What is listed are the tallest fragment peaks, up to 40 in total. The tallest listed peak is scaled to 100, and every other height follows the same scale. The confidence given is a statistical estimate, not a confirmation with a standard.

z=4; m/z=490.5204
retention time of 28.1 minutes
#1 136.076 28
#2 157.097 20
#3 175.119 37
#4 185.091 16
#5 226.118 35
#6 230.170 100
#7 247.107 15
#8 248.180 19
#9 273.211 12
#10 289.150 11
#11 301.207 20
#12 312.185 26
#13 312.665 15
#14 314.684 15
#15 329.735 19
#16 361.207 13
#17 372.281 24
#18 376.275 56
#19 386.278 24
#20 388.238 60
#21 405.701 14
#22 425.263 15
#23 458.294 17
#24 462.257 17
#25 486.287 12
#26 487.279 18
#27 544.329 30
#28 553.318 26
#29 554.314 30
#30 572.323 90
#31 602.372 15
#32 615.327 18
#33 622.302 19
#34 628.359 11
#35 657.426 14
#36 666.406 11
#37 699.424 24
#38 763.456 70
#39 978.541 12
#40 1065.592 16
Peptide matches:
1) (tmt)-ASPSPQPSSQPLQIHR (secure, 99%)
Formula: C82[13C]4H140N25[15N]O26
Calculated mass: 1958.0537 Da
Matched intensity: 51%
Bond coverage: 10 of 15
Protein match: Echinoderm microtubule-associated protein-like 4 (EML4, Q9HC35)
Location: 143-158
Organism: Homo sapiens
Measured neutral mass: 1958.052 Da
Fragment assignments:
#1 136.076 28 ?
#2 157.097 20 ?
#3 175.119 37 y1
#4 185.091 16 ?
#5 226.118 35 ?
#6 230.170 100 tag ion
#7 247.107 15 ?
#8 248.180 19 ?
#9 273.211 12 a1
#10 289.150 11 ?
#11 301.207 20 b1
#12 312.185 26 ?
#13 312.665 15 ?
#14 314.684 15 ?
#15 329.735 19 ?
#16 361.207 13 ?
#17 372.281 24 ?
#18 376.275 56 ?
#19 386.278 24 ?
#20 388.238 60 b2
#21 405.701 14 ?
#22 425.263 15 y3
#23 458.294 17 ?
#24 462.257 17 ?
#25 486.287 12 ?
#26 487.279 18 ?
#27 544.329 30 a4
#28 553.318 26 y4
#29 554.314 30 b4-H2O
#30 572.323 90 b4
#31 602.372 15 ?
#32 615.327 18 ?
#33 622.302 19 ?
#34 628.359 11 ?
#35 657.426 14 ?
#36 666.406 11 y5
#37 699.424 24 ?
#38 763.456 70 y6
#39 978.541 12 y8
#40 1065.592 16 y9

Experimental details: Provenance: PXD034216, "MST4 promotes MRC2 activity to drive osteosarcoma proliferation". This sample is of Homo sapiens origin. Sample conditions: strain: SaOS-2; material: osteosarcoma cells; tmt mix: MST4 overexpression and empty vector control, three replicates each. The protein sample was treated with trypsin for digestion. These are HCD spectra acquired on Orbitrap Fusion.